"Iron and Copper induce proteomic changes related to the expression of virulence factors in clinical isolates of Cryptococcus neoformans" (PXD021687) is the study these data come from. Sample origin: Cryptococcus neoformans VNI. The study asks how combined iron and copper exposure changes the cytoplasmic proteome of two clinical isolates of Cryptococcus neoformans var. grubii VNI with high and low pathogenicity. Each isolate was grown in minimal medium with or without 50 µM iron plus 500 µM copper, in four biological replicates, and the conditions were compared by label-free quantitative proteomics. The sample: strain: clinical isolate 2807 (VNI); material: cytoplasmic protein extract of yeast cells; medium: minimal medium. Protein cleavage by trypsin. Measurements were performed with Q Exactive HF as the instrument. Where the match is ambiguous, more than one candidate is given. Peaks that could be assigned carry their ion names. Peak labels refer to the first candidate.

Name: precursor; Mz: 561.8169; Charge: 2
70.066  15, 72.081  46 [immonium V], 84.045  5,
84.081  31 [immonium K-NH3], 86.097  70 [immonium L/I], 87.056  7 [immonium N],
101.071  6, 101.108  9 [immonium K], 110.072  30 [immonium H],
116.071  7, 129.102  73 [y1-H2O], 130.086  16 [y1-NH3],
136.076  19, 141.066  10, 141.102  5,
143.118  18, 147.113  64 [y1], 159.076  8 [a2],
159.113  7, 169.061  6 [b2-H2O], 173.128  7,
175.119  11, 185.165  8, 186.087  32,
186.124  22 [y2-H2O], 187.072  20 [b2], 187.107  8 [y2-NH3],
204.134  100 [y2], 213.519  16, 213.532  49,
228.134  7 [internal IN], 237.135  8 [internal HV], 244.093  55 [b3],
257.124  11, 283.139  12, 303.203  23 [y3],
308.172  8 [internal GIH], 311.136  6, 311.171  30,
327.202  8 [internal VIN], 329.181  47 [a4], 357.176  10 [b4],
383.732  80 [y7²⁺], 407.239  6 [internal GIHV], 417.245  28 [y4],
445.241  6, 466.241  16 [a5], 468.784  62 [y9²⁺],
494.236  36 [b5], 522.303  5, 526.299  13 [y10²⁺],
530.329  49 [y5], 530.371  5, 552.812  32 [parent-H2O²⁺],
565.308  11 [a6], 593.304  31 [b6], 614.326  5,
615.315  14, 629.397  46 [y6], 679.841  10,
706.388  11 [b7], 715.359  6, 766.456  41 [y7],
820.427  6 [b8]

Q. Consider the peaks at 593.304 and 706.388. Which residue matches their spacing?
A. Difference 113.084, in line with leucine or isoleucine (L/I) (residue mass 113.084).

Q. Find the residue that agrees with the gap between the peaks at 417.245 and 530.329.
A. They sit 113.084 apart, and that matches leucine or isoleucine (L/I) (residue mass 113.084).

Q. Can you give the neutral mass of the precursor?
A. Subtract 1.00728 from the m/z and multiply the result by 2: 1121.619 Da.

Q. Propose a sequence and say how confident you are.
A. ADGIHVINVGK, probability 99%

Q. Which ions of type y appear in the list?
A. y1, y2, y3, y4, y5, y6, y7, y9 and y10.

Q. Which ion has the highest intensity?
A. mz=204.134; ion=y2; description=the last 2 residues (GK), charge 1+

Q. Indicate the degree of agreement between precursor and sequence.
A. Using the theoretical m/z of 561.8169, one obtains an error of -0.1 ppm.

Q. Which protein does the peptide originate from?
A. Small ribosomal subunit protein uS2 (RPS0, J9VYP1), residues 45 to 55.